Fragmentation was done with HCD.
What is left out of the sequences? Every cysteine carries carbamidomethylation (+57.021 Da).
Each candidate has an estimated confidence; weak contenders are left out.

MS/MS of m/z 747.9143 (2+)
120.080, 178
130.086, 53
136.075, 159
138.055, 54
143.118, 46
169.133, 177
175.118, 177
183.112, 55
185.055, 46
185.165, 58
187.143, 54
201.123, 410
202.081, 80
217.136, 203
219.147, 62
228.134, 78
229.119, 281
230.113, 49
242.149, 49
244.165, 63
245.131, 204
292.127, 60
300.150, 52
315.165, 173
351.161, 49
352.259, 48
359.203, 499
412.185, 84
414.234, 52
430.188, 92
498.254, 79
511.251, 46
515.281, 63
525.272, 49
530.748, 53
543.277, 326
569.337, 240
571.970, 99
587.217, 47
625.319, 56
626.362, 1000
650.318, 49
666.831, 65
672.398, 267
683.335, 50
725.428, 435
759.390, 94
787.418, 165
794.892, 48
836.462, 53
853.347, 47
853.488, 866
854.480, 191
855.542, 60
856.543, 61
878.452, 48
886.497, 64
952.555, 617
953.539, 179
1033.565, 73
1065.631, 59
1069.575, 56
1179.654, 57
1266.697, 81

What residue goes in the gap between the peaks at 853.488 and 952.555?
Gap of 99.067 observed, consistent with residue mass 99.068 for valine (V).

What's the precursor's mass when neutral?
1493.814 Da, the result of (m/z minus 1.00728) times 2.

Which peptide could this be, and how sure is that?
DISNLVQVGPLPSR [very strong]

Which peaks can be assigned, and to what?
175.118 y1
359.203 y3
569.337 y5
626.362 y6
725.428 y7
853.488 y8
952.555 y9
1065.631 y10
1266.697 y12
229.119 b2
430.188 b4
543.277 b5
836.462 y8-NH3
412.185 b4-H2O
525.272 b5-H2O
625.319 b6-NH3
201.123 a2
515.281 a5
202.081 SN internal
228.134 NL internal
315.165 ISN internal
414.234 SNLV internal